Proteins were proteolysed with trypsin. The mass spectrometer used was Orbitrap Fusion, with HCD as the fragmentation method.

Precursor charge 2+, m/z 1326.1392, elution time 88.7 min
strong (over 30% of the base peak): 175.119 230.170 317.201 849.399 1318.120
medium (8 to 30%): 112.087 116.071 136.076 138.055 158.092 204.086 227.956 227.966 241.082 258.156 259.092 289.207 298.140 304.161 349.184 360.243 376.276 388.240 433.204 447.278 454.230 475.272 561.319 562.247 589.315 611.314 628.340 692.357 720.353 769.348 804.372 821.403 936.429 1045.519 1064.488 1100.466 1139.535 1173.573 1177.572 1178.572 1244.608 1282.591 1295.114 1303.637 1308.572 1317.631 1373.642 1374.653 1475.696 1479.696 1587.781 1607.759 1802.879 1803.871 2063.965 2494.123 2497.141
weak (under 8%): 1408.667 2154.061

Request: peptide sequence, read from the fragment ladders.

Given a precursor m/z of 1326.1392 and a charge of 2+, the neutral mass equals 2650.264 Da.

y series, read from the C-terminus, starting from water plus a proton (19.018):
y1 175.119: +156.101 = R
y2 304.161: +129.042 = possibly E
y3 433.204: +129.043 = E
y4 562.247: +129.043 = E
y6 804.372: +242.125 = a gap that may be E + L/I (this step gives no order)
y8 1045.519: +241.147 = a gap that may be L/I + Q (this step gives no order)
y9 1173.573: +128.054 = Q
y10 1244.608: +71.035 = A
y11 1373.642: +129.034 = E
y13 1587.781: +214.139 = a gap that may be L/I + T (this step gives no order)
y15 1802.879: +215.098 = a gap that may be N + T, or Q + S (this step gives no order)
Subtracting the last y ion from MH+: 848.39 = residues not identified by this step

b-ion ladder, read starting at the N-terminus, from a single proton (1.007):
b1 317.201: +316.194 = S with the terminal +229.16
b2 388.240: +71.039 = A
b3 475.272: +87.032 = S
b4 589.315: +114.043 = N
b5 720.353: +131.038 = M
b6 849.399: +129.046 = E
b7 936.429: +87.030 = S
b8 1064.488: +128.059 = Q
b9 1177.572: +113.084 = L/I

Joining the ladders at b 1177.572 and y 1373.642: 101.06 = T

These singly charged ions give only part of the sequence: [TMT6plex]-SASNMESQLTEAQ<241.147><242.125>EE<129.042>R. Each L may be isoleucine.

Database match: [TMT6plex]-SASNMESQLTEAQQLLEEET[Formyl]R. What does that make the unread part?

241.147: QL, 241.143 by calculation
242.125: LE, 242.127 by calculation
129.042: T[Formyl], 129.043 by calculation
Whole peptide: calculated 2650.259 Da, measured 2650.264.

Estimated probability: 0.90
Annotated peaks:
Imm-R-NH3	112.087
y1-NH3+	158.092
y1+	175.119
intact tag	230.170
int. EE-H2O	241.082
int. EE	259.092
a1+	289.207
y2+	304.161
b1+	317.201
a2+	360.243
b2+	388.240
y3+	433.204
a3+	447.278
b3+	475.272
a4+	561.319
y4+	562.247
b4+	589.315
a5+	692.357
b5+	720.353
y6+	804.372
a6+	821.403
b6+	849.399
b7+	936.429
y8+	1045.519
b8+	1064.488
y9+	1173.573
b9+	1177.572
b9+ 13C	1178.572
y10+	1244.608
parent-NH3++	1317.631
y11+	1373.642
y11+ 13C	1374.653
y13+	1587.781
y15+	1802.879
y15+ 13C	1803.871